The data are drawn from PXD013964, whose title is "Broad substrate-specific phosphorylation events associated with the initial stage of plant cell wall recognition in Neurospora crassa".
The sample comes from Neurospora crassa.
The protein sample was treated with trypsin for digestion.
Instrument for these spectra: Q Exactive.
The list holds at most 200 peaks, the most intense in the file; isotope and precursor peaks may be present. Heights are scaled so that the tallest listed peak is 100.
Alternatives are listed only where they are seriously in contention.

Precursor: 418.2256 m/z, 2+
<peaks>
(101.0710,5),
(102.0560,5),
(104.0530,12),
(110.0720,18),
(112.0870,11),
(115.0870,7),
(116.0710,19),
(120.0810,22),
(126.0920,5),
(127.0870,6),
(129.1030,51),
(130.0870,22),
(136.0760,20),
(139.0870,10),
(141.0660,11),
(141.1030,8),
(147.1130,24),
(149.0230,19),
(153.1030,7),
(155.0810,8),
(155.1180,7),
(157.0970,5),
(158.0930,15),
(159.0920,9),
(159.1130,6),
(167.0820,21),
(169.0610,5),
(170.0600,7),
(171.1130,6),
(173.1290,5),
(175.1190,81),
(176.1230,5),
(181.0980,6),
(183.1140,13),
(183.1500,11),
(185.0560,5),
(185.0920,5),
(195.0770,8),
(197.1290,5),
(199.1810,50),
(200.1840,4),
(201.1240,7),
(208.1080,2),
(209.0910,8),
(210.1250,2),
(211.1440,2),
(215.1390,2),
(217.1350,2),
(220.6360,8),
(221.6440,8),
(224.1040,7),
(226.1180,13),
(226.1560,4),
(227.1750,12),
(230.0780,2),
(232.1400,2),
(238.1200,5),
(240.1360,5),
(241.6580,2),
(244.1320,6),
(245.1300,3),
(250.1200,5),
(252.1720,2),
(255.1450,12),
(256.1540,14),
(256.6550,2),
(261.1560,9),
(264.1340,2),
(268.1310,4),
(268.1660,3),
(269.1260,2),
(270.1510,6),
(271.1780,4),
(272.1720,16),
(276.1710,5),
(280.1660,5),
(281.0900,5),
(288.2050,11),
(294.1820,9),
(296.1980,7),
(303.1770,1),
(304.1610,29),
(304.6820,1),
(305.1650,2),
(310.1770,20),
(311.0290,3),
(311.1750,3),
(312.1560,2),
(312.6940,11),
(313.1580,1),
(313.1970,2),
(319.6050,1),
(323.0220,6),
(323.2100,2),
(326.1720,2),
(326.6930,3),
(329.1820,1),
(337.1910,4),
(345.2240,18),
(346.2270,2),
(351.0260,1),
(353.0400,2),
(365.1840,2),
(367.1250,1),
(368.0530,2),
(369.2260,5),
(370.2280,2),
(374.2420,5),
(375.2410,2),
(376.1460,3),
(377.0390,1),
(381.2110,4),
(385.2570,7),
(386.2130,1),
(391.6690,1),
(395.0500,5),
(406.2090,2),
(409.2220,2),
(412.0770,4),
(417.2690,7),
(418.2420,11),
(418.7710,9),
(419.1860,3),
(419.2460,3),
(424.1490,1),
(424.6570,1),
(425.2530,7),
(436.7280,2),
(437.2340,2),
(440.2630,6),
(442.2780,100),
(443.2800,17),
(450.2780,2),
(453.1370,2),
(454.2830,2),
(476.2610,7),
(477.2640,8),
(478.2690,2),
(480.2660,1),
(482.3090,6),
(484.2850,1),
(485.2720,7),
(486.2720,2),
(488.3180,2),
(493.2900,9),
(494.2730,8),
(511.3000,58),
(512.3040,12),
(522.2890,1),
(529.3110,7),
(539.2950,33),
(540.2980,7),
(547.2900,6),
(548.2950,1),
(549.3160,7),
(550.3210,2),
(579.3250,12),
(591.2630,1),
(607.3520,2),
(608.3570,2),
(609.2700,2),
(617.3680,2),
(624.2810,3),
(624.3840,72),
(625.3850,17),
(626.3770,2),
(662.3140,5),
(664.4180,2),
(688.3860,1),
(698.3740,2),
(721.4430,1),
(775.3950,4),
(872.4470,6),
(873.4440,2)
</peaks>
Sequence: ILS[Phospho]PGIR
ID confidence: 95%
Close rivals: LLS[Phospho]PGLR - 5%
Leucine and isoleucine cannot be told apart here.
Elemental formula: C34H63N10O12P
Mass error: +0.2 ppm
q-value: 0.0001
Measured neutral mass: 834.437 Da
Stretches of unproven order: none
Ion assignments for the leading candidate: R-NH3 immonium 112.09; y1-NH3+ 158.09; y1+ 175.12; y1+ 13C 176.12; a2+ 199.18; a2+ 13C 200.18; y4++ 221.64; b2+ 227.18; y5-H3PO4++ 256.15; y5-H3PO4++ 13C 256.66; internal PGI 268.17; y2-NH3+ 271.18; y2+ 288.21; b3-H3PO4+ 296.20; y6-H3PO4++ 312.69; y6-H3PO4++ 13C 313.20; y3+ 345.22; y3+ 13C 346.23; precursor-H2O++ 409.22; y4-NH3+ 425.25; y4+ 442.28; y4+ 13C 443.28; b5-H3PO4+ 450.28; y5-H3PO4+ 511.30; y5-H3PO4+ 13C 512.30; y5-H2O+ 591.26; y5+ 609.27; y6-H3PO4+ 624.38; y6-H3PO4+ 13C 625.39